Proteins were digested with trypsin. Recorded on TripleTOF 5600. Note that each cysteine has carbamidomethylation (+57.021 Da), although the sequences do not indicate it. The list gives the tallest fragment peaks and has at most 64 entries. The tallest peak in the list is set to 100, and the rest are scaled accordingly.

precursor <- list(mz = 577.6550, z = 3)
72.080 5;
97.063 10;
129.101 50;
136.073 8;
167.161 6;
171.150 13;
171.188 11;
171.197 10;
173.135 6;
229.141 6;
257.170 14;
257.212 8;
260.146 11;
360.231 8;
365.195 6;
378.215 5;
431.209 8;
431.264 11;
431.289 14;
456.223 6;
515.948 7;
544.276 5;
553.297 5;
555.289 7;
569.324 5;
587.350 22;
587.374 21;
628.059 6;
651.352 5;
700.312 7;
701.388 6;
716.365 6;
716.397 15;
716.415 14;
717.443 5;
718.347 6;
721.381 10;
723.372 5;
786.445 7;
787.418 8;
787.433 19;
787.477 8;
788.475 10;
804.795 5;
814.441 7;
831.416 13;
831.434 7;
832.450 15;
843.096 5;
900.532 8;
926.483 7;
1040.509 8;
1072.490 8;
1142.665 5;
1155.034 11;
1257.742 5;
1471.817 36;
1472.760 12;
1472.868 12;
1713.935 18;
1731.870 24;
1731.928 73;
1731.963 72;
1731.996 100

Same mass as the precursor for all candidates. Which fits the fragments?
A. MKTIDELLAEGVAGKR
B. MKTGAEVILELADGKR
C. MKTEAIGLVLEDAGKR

Answer: A

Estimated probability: 99%
Fragment matches:
72.080 imm. V
260.146 b2
360.231 y3
431.264 y4
587.374 y6
716.397 y7
718.347 b6
787.433 y8
831.434 b7
900.532 y9
1142.665 y11
1471.817 y14